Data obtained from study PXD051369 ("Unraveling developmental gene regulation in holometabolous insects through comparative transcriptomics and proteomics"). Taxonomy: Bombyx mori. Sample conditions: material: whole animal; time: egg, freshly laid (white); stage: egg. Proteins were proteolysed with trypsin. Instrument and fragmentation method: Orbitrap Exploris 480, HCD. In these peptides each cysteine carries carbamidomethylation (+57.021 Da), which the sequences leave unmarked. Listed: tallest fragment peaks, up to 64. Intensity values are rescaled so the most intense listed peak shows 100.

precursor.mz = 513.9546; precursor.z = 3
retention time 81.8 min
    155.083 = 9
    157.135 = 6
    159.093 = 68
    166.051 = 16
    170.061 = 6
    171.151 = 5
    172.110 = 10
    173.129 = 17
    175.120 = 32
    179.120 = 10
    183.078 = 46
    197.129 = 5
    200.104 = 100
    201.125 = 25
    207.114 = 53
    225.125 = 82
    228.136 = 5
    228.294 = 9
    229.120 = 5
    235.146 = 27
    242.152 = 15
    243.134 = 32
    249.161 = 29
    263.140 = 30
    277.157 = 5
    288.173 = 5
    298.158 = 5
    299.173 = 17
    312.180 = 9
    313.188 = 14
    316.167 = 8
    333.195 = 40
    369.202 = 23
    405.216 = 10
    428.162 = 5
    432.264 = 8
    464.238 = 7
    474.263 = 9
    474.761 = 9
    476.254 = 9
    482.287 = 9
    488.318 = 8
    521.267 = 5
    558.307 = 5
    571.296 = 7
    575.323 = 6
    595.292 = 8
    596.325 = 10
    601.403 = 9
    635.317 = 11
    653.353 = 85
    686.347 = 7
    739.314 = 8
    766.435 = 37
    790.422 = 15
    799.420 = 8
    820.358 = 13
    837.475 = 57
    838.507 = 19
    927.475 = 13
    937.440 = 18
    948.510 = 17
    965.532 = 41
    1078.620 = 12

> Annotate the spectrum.
| m/z | ion |
|---|---|
| 175.120 | y1 |
| 312.180 | y2 |
| 369.202 | y3 |
| 482.287 | y4 |
| 596.325 | y5 |
| 653.353 | y6 |
| 766.435 | y7 |
| 837.475 | y8 |
| 965.532 | y9 |
| 1078.620 | y10 |
| 200.104 | b2 |
| 299.173 | b3 |
| 575.323 | b5 |
| 948.510 | y9-NH3 |
| 474.761 | y9-NH3²⁺ |
| 183.078 | b2-NH3 |
| 172.110 | a2 |
| 228.136 | int(QV) |
| 235.146 | int(VY-CO) |
| 242.152 | int(IQ) |
| 249.161 | int(YI-CO) |
| 263.140 | int(VY) |
| 277.157 | int(YI) |
| 313.188 | int(IQA) |
| 405.216 | int(YIQ) |
| 476.254 | int(YIQA) |

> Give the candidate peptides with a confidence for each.
AQVYIQAIGNLGHR
Confidence in the match: firm, 99%
Close rivals: none in contention

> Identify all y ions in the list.
y1, y2, y3, y4, y5, y6, y7, y8, y9 and y10.